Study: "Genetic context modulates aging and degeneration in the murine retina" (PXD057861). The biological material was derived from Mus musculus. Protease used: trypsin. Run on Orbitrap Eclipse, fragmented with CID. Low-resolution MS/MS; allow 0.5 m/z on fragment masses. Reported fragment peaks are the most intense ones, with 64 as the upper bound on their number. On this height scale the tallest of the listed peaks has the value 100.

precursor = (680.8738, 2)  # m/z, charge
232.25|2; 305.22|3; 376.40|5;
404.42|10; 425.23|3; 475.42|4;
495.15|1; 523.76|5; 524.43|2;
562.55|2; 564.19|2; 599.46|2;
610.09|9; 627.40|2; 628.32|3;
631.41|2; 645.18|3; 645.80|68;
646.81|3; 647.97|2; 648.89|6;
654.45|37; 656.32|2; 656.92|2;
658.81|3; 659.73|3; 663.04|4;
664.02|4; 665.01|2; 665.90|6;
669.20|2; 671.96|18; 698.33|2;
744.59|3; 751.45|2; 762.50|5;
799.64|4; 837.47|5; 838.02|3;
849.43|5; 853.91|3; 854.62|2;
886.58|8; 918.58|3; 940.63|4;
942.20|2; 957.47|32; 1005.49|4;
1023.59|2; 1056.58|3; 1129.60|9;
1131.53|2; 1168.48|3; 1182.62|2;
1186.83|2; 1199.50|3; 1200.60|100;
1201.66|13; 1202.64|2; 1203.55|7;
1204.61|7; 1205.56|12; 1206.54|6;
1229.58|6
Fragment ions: y3 +SYR at 425.23 | y8 at 886.58 | y9 +A at 957.47 | b1 +(tmtpro)-V at 404.42 | b2 +A at 475.42 | b3 +S at 562.55 | b5 +TV at 762.50 | b6 +S at 849.43 | b8 +SS at 1023.59 | b9 +Y at 1186.83 | b5-H2O at 744.59 | b7-H2O at 918.58 | b8-H2O at 1005.49 | a1 at 376.40 | parent-H2O++ at 671.96
Assignment: (tmtpro)-VASTVSSSYR
Certainty: confident, 99%
PTMs: a TMTpro tag on the N-terminus | Theoretical neutral mass: 1359.7319 Da | Precursor mass error: +0.9 ppm | Explained intensity: 22% | Bonds covered: 8 of 9 | Cleavage: one end was not made by the enzyme